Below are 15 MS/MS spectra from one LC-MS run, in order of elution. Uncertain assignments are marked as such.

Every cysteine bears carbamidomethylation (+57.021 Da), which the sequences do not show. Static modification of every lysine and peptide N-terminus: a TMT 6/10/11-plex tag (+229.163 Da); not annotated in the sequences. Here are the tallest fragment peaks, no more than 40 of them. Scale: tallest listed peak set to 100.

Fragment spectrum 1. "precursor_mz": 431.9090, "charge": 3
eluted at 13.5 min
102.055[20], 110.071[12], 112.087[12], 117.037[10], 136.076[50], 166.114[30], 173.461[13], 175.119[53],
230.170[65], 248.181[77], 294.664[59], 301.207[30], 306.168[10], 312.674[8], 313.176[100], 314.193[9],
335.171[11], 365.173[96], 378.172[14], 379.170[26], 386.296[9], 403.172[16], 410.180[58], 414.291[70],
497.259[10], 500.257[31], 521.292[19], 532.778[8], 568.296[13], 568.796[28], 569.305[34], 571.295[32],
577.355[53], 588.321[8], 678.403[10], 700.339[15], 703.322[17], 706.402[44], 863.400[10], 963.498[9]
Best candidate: ALYEAGERR
ID confidence: very strong
Molecular formula: C53[13C]4H93N16[15N]O17
Stretches of unproven order: A5-E7
What each peak is: 102.055 [imm E] | 112.087 [imm R-NH3] | 136.076 [imm Y] | 166.114 [y2++] | 175.119 [y1+] | 230.170 [whole tag] | 294.664 [y5++] | 301.207 [b1+] | 314.193 [y2-NH3+] | 386.296 [a2+] | 414.291 [b2+] | 497.259 [y8++] | 500.257 [y4-NH3+] | 571.295 [y5-NH3+] | 577.355 [b3+] | 588.321 [y5+] | 678.403 [a4+] | 700.339 [y6-NH3+] | 706.402 [b4+] | 863.400 [y7-NH3+] | 963.498 [b7+]

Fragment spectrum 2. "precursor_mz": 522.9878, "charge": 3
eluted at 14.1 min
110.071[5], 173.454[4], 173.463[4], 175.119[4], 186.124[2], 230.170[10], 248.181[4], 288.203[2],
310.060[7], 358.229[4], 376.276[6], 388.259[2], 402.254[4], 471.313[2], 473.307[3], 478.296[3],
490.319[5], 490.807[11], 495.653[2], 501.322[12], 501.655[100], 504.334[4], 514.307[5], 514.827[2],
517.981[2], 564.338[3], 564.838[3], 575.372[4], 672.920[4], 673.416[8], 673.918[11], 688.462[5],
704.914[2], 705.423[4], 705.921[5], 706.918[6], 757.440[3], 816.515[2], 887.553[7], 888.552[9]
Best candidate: KSEM(ox)LQK
ID confidence: moderate
Close rivals: KTSSSQGGK [very weak]
More than one peptide fits the precursor and some of the fragments.
What each peak is (best match): 230.170 [whole tag] | 376.276 [y1+] | 402.254 [b3++] | 501.655 [p-CH4SO+++] | 504.334 [y2+]

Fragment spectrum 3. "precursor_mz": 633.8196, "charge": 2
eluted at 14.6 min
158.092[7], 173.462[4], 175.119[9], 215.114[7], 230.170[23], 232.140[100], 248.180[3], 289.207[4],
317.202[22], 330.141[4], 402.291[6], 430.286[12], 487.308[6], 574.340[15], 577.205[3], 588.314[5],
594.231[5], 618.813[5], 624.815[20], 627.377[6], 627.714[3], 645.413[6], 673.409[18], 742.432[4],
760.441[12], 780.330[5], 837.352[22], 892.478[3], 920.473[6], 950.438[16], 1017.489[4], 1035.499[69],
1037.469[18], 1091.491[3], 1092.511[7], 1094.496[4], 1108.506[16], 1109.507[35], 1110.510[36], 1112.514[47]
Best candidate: SIGSVSCDGR
ID confidence: very strong
Molecular formula: C47[13C]4H88N15[15N]O19S
Stretches of unproven order: none
What each peak is: 158.092 [y1-NH3+] | 175.119 [y1+] | 215.114 [y2-NH3+] | 230.170 [whole tag] | 232.140 [y2+] | 289.207 [a1+] | 317.202 [b1+] | 330.141 [y3-NH3+] | 402.291 [a2+] | 430.286 [b2+] | 487.308 [b3+] | 574.340 [b4+] | 577.205 [y5-NH3+] | 594.231 [y5+] | 624.815 [p-H2O++] | 645.413 [a5+] | 673.409 [b5+] | 742.432 [b6-H2O+] | 760.441 [b6+] | 780.330 [y7+] | 837.352 [y8+] | 892.478 [a7+] | 920.473 [b7+] | 950.438 [y9+] | 1017.489 [b8-H2O+] | 1035.499 [b8+] | 1092.511 [b9+]

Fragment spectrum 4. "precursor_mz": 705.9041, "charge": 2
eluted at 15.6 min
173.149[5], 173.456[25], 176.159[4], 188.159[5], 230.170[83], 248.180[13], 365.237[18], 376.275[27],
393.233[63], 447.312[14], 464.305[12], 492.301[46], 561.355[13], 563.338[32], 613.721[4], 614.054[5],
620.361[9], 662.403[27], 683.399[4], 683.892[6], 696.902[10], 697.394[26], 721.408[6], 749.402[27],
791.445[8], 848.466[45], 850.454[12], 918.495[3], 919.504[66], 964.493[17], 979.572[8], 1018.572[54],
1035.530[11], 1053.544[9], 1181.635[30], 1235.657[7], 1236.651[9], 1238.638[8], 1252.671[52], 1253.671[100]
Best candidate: YVAGETNAK
ID confidence: very strong
Molecular formula: C57[13C]8H105N13[15N]2O19
Stretches of unproven order: none
What each peak is: 230.170 [whole tag] | 365.237 [a1+] | 376.275 [y1+] | 393.233 [b1+] | 447.312 [y2+] | 464.305 [a2+] | 492.301 [b2+] | 561.355 [y3+] | 563.338 [b3+] | 620.361 [b4+] | 662.403 [y4+] | 696.902 [p-H2O++] | 697.394 [p-NH3++] | 721.408 [a5+] | 749.402 [b5+] | 791.445 [y5+] | 848.466 [y6+] | 850.454 [b6+] | 919.504 [y7+] | 964.493 [b7+] | 1018.572 [y8+] | 1035.530 [b8+]

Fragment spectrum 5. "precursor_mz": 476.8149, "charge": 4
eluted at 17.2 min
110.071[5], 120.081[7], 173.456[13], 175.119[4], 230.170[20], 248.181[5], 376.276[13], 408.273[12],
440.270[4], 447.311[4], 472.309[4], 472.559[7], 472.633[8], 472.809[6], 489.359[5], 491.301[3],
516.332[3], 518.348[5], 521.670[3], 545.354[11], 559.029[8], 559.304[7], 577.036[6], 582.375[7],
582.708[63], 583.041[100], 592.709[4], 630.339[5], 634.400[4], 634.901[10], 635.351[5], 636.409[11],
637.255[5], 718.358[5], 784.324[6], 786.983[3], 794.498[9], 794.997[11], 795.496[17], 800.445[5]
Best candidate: IKDKNELK
ID confidence: weak
What each peak is: 230.170 [whole tag] | 376.276 [y1+] | 408.273 [b3++] | 472.309 [p-H2O++++] | 472.559 [p-NH3++++] | 472.633 [b6+++] | 472.809 [p-NH3++++ M+1] | 489.359 [y2+] | 545.354 [y5++]

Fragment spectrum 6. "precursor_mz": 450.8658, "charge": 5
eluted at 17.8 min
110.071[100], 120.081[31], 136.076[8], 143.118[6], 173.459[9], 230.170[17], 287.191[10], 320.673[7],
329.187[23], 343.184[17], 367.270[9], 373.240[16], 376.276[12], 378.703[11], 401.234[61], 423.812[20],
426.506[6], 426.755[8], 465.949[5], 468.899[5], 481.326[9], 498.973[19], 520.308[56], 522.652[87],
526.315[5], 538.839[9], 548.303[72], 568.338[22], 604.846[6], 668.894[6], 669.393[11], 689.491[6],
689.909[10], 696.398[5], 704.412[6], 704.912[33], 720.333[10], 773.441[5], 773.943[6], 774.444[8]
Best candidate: GNFHAVYRDDLKK
ID confidence: very strong
Molecular formula: C94[13C]12H167N24[15N]3O26
Stretches of unproven order: Y7-R8
What each peak is: 110.071 [imm H] | 120.081 [imm F] | 136.076 [imm Y] | 230.170 [whole tag] | 287.191 [b1+] | 343.184 [b4++] | 367.270 [y2++] | 373.240 [a2+] | 376.276 [y1+] | 378.703 [b5++] | 401.234 [b2+] | 423.812 [y3++] | 465.949 [y7+++] | 468.899 [b10+++] | 481.326 [y4++] | 498.973 [y8+++] | 520.308 [a3+] | 522.652 [y9+++] | 538.839 [y5++] | 548.303 [b3+] | 568.338 [y10+++] | 689.909 [y7-NH3++]

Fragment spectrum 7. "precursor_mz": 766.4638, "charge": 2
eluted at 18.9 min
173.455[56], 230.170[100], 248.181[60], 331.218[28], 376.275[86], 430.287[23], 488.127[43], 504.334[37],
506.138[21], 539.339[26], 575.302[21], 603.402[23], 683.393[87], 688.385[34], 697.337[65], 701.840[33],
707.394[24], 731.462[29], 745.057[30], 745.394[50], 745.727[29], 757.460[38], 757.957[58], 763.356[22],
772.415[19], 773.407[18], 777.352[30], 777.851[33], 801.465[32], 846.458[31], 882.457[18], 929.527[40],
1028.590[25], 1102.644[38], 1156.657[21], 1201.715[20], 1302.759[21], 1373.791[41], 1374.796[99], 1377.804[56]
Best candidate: TVGSNIQVQK
ID confidence: very strong
Molecular formula: C61[13C]8H120N16[15N]2O20
Stretches of unproven order: G3-N5
What each peak is: 230.170 [whole tag] | 331.218 [b1+] | 376.275 [y1+] | 430.287 [b2+] | 504.334 [y2+] | 603.402 [y3+] | 688.385 [b5+] | 731.462 [y4+] | 757.460 [p-H2O++] | 757.957 [p-NH3++] | 801.465 [b6+] | 929.527 [b7+] | 1028.590 [b8+] | 1102.644 [y8+] | 1156.657 [b9+] | 1201.715 [y9+]

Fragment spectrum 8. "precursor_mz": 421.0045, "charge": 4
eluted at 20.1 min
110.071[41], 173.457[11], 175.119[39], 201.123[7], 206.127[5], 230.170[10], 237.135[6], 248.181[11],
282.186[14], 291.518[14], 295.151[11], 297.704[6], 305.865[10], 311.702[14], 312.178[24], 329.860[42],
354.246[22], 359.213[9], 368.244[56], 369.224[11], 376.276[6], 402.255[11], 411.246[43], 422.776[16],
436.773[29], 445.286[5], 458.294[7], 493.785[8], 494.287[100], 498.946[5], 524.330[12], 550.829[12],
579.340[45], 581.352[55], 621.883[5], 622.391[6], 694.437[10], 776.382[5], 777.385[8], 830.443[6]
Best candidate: no confident match

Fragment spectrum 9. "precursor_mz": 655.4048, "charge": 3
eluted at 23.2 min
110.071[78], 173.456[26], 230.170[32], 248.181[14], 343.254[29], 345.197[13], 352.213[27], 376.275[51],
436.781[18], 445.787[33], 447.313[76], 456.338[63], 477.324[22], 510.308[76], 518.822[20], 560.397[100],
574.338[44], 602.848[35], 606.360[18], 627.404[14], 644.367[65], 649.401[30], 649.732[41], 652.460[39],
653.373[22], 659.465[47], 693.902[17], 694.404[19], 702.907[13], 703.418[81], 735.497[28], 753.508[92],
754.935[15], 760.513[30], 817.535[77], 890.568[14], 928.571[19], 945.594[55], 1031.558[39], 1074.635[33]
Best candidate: LIPVTHEQGTVLAK
ID confidence: very strong
Molecular formula: C84[13C]8H156N20[15N]2O24
Stretches of unproven order: P3-V4
What each peak is: 110.071 [imm H] | 230.170 [whole tag] | 343.254 [b1+] | 376.275 [y1+] | 436.781 [b6-H2O++] | 445.787 [b6++] | 447.313 [y2+] | 456.338 [b2+] | 510.308 [b7++] | 560.397 [y3+] | 574.338 [b8++] | 602.848 [b9++] | 644.367 [b10-H2O++] | 649.401 [p-H2O+++] | 649.732 [p-NH3+++] | 652.460 [b4+] | 653.373 [b10++] | 659.465 [y4+] | 693.902 [b11-H2O++] | 694.404 [b11-H2O++ M+1] | 702.907 [b11++] | 735.497 [b5-H2O+] | 753.508 [b5+] | 754.935 [y12++] | 760.513 [y5+] | 817.535 [y6+] | 890.568 [b6+] | 928.571 [y7-NH3+] | 945.594 [y7+] | 1074.635 [y8+]

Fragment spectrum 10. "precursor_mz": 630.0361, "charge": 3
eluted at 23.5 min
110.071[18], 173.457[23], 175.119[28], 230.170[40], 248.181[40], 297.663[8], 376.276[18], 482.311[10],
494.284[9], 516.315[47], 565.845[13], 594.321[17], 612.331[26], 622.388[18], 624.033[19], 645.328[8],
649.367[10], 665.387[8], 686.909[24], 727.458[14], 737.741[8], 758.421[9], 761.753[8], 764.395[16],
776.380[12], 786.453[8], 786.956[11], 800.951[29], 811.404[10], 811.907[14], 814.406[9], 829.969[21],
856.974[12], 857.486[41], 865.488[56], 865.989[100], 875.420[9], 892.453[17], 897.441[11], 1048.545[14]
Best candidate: SLEKDVLEGGNLR
ID confidence: very strong
Molecular formula: C76[13C]8H144N20[15N]2O26
Stretches of unproven order: L2-E3, K4-D5, G9-N11
What each peak is: 175.119 [y1+] | 230.170 [whole tag] | 516.315 [b5++] | 565.845 [b6++] | 622.388 [b7++] | 624.033 [p-H2O+++] | 645.328 [y6+] | 665.387 [y10++] | 686.909 [b8++] | 758.421 [y7+] | 786.453 [y12++] | 786.956 [y12++ M+1] | 800.951 [b11++] | 857.486 [y8+]

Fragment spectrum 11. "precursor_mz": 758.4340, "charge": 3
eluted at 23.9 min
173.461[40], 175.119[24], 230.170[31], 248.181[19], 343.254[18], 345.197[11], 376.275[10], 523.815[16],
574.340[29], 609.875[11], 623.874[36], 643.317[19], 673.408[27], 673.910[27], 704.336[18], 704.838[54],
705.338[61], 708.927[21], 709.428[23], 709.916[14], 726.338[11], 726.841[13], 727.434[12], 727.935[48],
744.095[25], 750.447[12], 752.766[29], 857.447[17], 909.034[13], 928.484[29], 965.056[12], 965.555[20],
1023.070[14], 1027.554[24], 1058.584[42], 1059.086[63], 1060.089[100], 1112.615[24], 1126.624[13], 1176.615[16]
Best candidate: DSGKVTTVVATLGQGPER
ID confidence: strong
Molecular formula: C92[13C]8H171N25[15N]2O32
Stretches of unproven order: S2-T6, T11-L12, G13-E17
What each peak is: 175.119 [y1+] | 230.170 [whole tag] | 345.197 [b1+] | 523.815 [b6++] | 574.340 [b7++] | 623.874 [b8++] | 643.317 [y6+] | 673.408 [b9++] | 673.910 [b9++ M+1] | 708.927 [b10++] | 709.428 [b10++ M+1] | 750.447 [b11-H2O++] | 857.447 [y8+] | 928.484 [y9+] | 965.056 [y17++] | 965.555 [y17++ M+1] | 1027.554 [y10+] | 1126.624 [y11+]

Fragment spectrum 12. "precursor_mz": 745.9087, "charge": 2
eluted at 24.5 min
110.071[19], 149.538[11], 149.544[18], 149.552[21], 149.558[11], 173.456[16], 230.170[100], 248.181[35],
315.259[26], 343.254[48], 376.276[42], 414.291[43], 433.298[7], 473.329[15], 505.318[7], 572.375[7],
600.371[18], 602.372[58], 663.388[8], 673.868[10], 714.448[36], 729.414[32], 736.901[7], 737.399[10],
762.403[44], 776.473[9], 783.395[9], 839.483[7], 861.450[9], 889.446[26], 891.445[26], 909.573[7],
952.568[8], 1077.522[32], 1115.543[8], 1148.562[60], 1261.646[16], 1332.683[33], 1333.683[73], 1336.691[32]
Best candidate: IAWECPEK
ID confidence: very strong
Molecular formula: C62[13C]8H109N13[15N]2O18S
Stretches of unproven order: none
What each peak is: 230.170 [whole tag] | 315.259 [a1+] | 343.254 [b1+] | 376.276 [y1+] | 414.291 [b2+] | 505.318 [y2+] | 572.375 [a3+] | 600.371 [b3+] | 602.372 [y3+] | 729.414 [b4+] | 736.901 [p-H2O++] | 737.399 [p-NH3++] | 762.403 [y4+] | 861.450 [a5+] | 889.446 [b5+] | 891.445 [y5+] | 1077.522 [y6+] | 1115.543 [b7+] | 1148.562 [y7+]

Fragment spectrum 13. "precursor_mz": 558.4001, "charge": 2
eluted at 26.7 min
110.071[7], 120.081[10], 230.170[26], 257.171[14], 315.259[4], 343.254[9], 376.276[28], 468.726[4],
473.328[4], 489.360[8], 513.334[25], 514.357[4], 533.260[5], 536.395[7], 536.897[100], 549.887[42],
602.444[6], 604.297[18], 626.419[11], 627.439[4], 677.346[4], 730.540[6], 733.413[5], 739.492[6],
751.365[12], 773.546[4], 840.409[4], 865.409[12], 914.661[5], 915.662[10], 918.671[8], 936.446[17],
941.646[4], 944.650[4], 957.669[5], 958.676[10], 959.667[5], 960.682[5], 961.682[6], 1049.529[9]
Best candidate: unidentified
A peptide near this m/z would explain some peaks: DGMAFNALIHK, 3+, precursor 558.98. Ions: 376.276 [y1+] | 513.334 [y2+] | 533.260 [b3+] | 604.297 [b4+] | 626.419 [y3+] | 751.365 [b5+] | 865.409 [b6+] | 936.446 [b7+] | 1049.529 [b8+]

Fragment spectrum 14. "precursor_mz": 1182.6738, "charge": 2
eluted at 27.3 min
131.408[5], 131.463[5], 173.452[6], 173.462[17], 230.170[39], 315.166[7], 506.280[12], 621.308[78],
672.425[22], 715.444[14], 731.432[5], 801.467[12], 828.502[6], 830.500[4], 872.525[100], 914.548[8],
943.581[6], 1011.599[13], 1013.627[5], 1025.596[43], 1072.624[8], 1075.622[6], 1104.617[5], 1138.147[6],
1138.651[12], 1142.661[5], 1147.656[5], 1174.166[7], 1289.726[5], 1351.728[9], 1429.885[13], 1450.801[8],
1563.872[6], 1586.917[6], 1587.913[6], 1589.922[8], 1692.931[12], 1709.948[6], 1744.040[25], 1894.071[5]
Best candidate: FEDPKFEVIEKPQA
ID confidence: very strong
Molecular formula: C102[13C]12H177N20[15N]3O30
Stretches of unproven order: F1-E2, P4-K5, P12-Q13
What each peak is: 230.170 [whole tag] | 315.166 [y3+] | 506.280 [b2+] | 621.308 [b3+] | 672.425 [y4+] | 731.432 [PKFE internal] | 801.467 [y5+] | 830.500 [PKFEV internal] | 872.525 [y11++] | 914.548 [y6+] | 943.581 [PKFEVI internal] | 1013.627 [y7+] | 1025.596 [b11++] | 1075.622 [b5+] | 1138.147 [b13++] | 1138.651 [b13++ M+1] | 1142.661 [y8+] | 1174.166 [p-NH3++] | 1289.726 [y9+] | 1351.728 [b7+] | 1450.801 [b8+] | 1563.872 [b9+] | 1692.931 [b10+] | 1744.040 [y11+]

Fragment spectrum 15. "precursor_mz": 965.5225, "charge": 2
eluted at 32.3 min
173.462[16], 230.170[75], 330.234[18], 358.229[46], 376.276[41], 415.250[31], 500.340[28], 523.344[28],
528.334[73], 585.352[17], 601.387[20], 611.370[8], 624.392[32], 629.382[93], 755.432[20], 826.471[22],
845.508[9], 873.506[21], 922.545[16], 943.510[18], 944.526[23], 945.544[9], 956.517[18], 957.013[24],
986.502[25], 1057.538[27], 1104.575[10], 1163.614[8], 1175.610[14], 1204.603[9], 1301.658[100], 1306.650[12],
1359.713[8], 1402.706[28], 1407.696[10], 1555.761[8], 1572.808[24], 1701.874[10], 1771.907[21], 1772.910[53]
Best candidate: QGLTPFACAMTFK
ID confidence: very strong
Molecular formula: C82[13C]8H142N18[15N]2O22S2
Stretches of unproven order: none
What each peak is: 230.170 [whole tag] | 330.234 [a1+] | 358.229 [b1+] | 376.276 [y1+] | 415.250 [b2+] | 500.340 [a3+] | 523.344 [y2+] | 528.334 [b3+] | 601.387 [a4+] | 611.370 [b4-H2O+] | 624.392 [y3+] | 629.382 [b4+] | 755.432 [y4+] | 826.471 [y5+] | 845.508 [a6+] | 873.506 [b6+] | 956.517 [p-H2O++] | 957.013 [p-NH3++] | 986.502 [y6+] | 1057.538 [y7+] | 1104.575 [b8+] | 1175.610 [b9+] | 1204.603 [y8+] | 1301.658 [y9+] | 1306.650 [b10+] | 1402.706 [y10+] | 1407.696 [b11+] | 1572.808 [y12+]

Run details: Sample from Homo sapiens. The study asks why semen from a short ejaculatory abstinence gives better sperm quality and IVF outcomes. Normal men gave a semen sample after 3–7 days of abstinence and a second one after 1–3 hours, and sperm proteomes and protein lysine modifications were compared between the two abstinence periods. The sample: material: sperm from semen; clinical group: normal. Proteins were cut into peptides with trypsin. The spectra come from Orbitrap Fusion, and fragmentation was by HCD.